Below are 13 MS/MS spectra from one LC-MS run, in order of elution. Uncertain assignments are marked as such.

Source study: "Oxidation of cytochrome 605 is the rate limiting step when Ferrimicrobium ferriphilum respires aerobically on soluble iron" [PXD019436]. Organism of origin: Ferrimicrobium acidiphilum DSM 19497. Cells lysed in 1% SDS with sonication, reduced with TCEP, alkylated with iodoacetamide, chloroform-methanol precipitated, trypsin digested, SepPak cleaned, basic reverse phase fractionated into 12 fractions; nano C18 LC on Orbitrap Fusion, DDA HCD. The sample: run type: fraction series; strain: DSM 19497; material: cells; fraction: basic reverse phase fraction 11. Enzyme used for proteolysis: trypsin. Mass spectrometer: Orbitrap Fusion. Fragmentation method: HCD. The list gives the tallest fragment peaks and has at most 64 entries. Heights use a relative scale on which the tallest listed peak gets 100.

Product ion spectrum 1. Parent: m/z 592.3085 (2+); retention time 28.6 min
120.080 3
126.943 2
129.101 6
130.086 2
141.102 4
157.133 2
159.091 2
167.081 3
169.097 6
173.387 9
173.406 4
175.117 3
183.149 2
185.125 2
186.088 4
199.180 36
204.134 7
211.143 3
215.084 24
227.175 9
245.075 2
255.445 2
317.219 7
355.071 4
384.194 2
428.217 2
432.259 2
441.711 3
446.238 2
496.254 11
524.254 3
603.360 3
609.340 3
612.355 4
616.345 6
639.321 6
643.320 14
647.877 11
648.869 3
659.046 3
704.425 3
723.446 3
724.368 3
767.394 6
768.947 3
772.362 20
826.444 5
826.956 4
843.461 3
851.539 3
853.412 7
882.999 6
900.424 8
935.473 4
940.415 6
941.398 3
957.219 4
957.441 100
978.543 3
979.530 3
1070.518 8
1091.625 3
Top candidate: LIGQQ(+0.98)FSYAR - 99%
Identified fragments: imm F = 120.08, y1 = 175.12, GQ internal = 186.09, a2 = 199.18, b2 = 227.18, IGQQ(+0.98) internal = 428.22, y7-H2O 2+ = 441.71, y4 = 496.25, y5 = 643.32, y6 = 772.36, y7 = 900.42, y8-NH3 = 940.42, y8 = 957.44, y9 = 1070.52

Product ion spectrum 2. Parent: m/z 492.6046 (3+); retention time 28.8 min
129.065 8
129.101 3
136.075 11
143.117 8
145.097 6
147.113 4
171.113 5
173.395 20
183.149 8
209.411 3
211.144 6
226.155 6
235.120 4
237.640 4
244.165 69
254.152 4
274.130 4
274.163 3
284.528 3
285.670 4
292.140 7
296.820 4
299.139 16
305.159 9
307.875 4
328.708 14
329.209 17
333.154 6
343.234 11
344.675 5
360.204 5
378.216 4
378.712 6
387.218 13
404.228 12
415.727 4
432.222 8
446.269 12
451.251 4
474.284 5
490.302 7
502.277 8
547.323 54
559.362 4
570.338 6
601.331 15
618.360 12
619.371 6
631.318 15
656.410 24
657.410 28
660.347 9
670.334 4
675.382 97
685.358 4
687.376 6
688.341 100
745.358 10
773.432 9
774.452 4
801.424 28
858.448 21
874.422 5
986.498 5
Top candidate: GPHPIQ(+0.98)GIGAGFVPK - 99%
Identified fragments: GA internal = 129.07, y1-H2O = 129.10, GI-CO internal = 143.12, y1 = 147.11, GI internal = 171.11, PI-CO internal = 183.15, PI internal = 211.14, y2-H2O = 226.16, PH internal = 235.12, y2 = 244.17, b3-H2O = 274.13, y5 2+ = 274.16, b3 = 292.14, GAGF internal = 333.15, y3 = 343.23, b7 2+ = 344.68, a5 = 474.28, y4 = 490.30, b5 = 502.28, y5 = 547.32, y6-NH3 = 601.33, y6 = 618.36, b6 = 631.32, a7 = 660.35, b7-H2O = 670.33, y7 = 675.38, b7 = 688.34, a8 = 773.43, b8 = 801.42, b9 = 858.45, b11 = 986.50

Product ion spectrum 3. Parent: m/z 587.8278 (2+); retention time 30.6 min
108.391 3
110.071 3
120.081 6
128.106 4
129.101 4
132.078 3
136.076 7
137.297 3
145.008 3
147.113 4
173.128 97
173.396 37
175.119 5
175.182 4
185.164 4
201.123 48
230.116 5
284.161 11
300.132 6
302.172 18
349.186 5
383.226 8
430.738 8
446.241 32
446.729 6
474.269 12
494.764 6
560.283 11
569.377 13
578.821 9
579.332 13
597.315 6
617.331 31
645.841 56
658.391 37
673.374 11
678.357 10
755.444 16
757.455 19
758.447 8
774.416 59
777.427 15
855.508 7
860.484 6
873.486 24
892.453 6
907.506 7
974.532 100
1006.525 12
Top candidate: TVTVTLNPW(+15.99)K - 75%
Identified fragments: y1-H2O = 129.10, y1 = 147.11, a2 = 173.13, b2 = 201.12, b3-H2O = 284.16, PW(+15.99) internal = 300.13, b3 = 302.17, y2 = 349.19, b4-H2O = 383.23, y3 = 446.24, y4 = 560.28, precursor-H2O 2+ = 578.82, y5 = 673.37, y6 = 774.42, y7 = 873.49, y8 = 974.53

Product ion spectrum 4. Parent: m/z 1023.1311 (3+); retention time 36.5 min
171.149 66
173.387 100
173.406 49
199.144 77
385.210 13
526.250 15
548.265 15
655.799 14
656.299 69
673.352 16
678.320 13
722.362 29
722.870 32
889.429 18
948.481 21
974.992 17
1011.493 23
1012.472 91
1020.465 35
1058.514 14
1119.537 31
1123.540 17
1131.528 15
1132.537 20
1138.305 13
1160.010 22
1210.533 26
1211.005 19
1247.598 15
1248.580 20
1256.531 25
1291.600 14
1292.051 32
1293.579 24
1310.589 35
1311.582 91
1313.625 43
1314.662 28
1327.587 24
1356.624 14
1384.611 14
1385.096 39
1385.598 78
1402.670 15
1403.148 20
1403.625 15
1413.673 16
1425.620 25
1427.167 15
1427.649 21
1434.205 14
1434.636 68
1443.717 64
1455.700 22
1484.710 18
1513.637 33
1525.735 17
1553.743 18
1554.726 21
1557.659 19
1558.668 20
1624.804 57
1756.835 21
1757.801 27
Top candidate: VVVDAYTGAMHFYVSDPSDPM(+15.99)IQ(+0.98)SYEK picked at isotope +1 - 85%
Identified fragments: a2 = 171.15, b2 = 199.14, VVDA internal = 385.21, y4 = 526.25, y11 2+ = 656.30, y8 = 1012.47, y20 2+ = 1160.01, y21 2+ = 1210.53, b12 = 1291.60, y22 2+ = 1292.05, y11-H2O = 1293.58, y11 = 1311.58, y23 2+ = 1327.59, y24 2+ = 1385.10, y24 2+ iso1 = 1385.60, y25-H2O 2+ = 1425.62, y25 2+ = 1434.64, y13 = 1513.64, b14 = 1553.74

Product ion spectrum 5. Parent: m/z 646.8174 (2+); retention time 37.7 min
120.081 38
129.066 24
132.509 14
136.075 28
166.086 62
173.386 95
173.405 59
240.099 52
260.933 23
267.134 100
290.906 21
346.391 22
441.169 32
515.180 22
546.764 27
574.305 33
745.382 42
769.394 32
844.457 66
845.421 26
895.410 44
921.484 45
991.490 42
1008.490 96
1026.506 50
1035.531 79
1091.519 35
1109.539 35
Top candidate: EQNSFLHGITF - 99%
Identified fragments: imm F = 120.08, y1 = 166.09, b2-H2O = 240.10, y2 = 267.13, b4-H2O = 441.17, y5 = 574.31, b8-H2O = 895.41, y8 = 921.48, b9-H2O = 1008.49, b9 = 1026.51, y9 = 1035.53, b10-H2O = 1109.54

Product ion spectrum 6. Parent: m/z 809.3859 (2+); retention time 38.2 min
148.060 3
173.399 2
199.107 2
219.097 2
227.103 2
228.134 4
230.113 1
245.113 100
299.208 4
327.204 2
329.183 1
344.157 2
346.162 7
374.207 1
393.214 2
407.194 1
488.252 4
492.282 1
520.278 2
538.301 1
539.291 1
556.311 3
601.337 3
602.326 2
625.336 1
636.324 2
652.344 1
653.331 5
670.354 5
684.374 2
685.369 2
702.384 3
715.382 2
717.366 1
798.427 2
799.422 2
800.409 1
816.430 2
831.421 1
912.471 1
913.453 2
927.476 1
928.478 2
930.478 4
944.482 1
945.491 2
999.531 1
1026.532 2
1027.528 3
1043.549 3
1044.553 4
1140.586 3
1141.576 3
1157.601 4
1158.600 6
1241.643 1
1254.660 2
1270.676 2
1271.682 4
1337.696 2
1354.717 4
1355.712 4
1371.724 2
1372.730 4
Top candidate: LSGYVLESFSSQTAE - 60%
Identified fragments: y1 = 148.06, y2 = 219.10, a5 = 492.28, b5 = 520.28, b8-H2O = 831.42

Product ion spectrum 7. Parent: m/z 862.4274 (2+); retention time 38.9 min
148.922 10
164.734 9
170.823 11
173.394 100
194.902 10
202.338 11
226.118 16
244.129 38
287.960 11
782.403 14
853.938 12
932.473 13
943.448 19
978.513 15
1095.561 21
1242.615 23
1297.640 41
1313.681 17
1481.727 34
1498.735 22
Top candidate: PQGQAFYEMVELGVR - 90%
Identified fragments: b2 = 226.12, y8 = 932.47, y9 = 1095.56, y10 = 1242.62, y11 = 1313.68, y13-NH3 = 1481.73, y13 = 1498.74

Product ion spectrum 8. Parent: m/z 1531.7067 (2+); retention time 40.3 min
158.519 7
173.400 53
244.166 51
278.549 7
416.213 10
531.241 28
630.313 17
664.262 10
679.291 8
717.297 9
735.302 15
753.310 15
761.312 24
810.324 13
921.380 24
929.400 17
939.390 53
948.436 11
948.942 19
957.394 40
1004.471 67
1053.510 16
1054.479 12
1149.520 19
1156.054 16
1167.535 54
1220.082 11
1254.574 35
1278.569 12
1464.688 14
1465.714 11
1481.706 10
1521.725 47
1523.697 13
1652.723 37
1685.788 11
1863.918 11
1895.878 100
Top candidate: TASSYDGAGFPIPNYGPISYPNYVN(+0.98)GDPK - 90%
Identified fragments: y2 = 244.17, y4 = 416.21, y5 = 531.24, y6 = 630.31, b7-H2O = 664.26, b8-H2O = 735.30, b8 = 753.31, b9 = 810.32, a10 = 929.40, b10-H2O = 939.39, y17 2+ = 948.44, y17 2+ iso1 = 948.94, b10 = 957.39, y9 = 1004.47, y19 2+ = 1053.51, b12-H2O = 1149.52, b12 = 1167.54, y11 = 1254.57, y13 = 1464.69, y14 = 1521.73, b15-H2O = 1523.70, b19 = 1895.88

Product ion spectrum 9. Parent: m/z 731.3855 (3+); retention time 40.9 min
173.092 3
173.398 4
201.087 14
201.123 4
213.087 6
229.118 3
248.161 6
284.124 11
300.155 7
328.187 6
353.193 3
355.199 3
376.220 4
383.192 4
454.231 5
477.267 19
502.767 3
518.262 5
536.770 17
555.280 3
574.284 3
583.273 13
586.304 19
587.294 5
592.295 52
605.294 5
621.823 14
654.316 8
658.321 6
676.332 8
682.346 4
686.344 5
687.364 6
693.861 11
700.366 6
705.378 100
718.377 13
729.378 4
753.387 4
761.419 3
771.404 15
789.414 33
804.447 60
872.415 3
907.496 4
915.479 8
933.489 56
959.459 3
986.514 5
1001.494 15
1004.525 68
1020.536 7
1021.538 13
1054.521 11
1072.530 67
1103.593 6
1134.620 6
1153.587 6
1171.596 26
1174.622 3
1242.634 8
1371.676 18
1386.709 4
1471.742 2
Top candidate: HLPSSRSPAASVPSVLPMETK picked at isotope +1 - 35%
Identified fragments: y2 = 248.16, ASVP internal = 355.20, b10 2+ = 502.77, y5 = 605.29, y6-H2O = 700.37, y6 = 718.38, b9-H2O = 915.48, b9 = 933.49, b10-H2O = 986.51, b10 = 1004.53

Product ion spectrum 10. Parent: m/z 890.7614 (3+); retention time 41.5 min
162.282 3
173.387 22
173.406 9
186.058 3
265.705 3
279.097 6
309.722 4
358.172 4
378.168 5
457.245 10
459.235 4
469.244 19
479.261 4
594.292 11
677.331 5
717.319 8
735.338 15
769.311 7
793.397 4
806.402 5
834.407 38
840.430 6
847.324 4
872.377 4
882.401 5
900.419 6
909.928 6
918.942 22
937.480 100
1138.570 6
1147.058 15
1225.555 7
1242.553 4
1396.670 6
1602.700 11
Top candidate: YDVPPYVPNTQDSGSIPFVDFANK - 90%
Identified fragments: b2 = 279.10, b3 = 378.17, VPPY internal = 457.25, y8 2+ = 469.24, y4 = 479.26, y5 = 594.29, PFVDFA internal = 677.33, b6-H2O = 717.32, b6 = 735.34, b7 = 834.41, y7 = 840.43, y17-H2O 2+ = 909.93, y17 2+ = 918.94, y8 = 937.48, y21 2+ = 1147.06, y13 = 1396.67, b15-H2O = 1602.70

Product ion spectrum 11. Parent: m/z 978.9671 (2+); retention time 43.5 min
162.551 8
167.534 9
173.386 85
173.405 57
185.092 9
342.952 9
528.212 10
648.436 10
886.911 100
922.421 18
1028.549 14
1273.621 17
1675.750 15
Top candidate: IAPSDAENMFDLLTYEK - 90%
Identified fragments: PS internal = 185.09, y15 2+ = 886.91, y16 2+ = 922.42, y8 = 1028.55, y10 = 1273.62, y14 = 1675.75

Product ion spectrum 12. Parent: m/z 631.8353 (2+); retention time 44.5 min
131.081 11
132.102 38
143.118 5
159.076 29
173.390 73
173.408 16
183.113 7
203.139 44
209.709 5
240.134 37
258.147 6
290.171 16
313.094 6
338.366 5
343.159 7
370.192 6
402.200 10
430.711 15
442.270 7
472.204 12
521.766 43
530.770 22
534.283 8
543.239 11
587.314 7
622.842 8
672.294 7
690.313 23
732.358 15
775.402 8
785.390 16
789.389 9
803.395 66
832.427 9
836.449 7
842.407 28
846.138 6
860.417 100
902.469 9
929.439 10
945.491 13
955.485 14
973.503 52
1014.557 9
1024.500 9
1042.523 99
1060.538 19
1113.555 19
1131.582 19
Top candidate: APSGTEFLGLSAL - 95%
Identified fragments: GT-CO internal = 131.08, y1 = 132.10, GT internal = 159.08, y2 = 203.14, GLS-H2O internal = 240.13, GLS internal = 258.15, y3 = 290.17, PSGT internal = 343.16, y5-H2O = 442.27, PSGTE internal = 472.20, b6 = 543.24, precursor-H2O 2+ = 622.84, b7-H2O = 672.29, b7 = 690.31, a8 = 775.40, b8-H2O = 785.39, b8 = 803.40, a9 = 832.43, b9-H2O = 842.41, b9 = 860.42, b10-H2O = 955.49, b10 = 973.50, b11-H2O = 1042.52, b11 = 1060.54, b12-H2O = 1113.56, b12 = 1131.58

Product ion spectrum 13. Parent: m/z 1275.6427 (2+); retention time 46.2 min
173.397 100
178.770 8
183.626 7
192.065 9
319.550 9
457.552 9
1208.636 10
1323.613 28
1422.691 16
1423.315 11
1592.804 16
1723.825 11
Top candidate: ALLLTGEEMGLVDANSTVVQ(+0.98)DAFR - 35%; alternatively ALLLTGEEMGLVDAN(+0.98)STVVQDAFR - 20%
The peaks do not settle the modification site.
Identified fragments (top candidate): y12 = 1323.61, y13 = 1422.69, y15 = 1592.80, y16 = 1723.83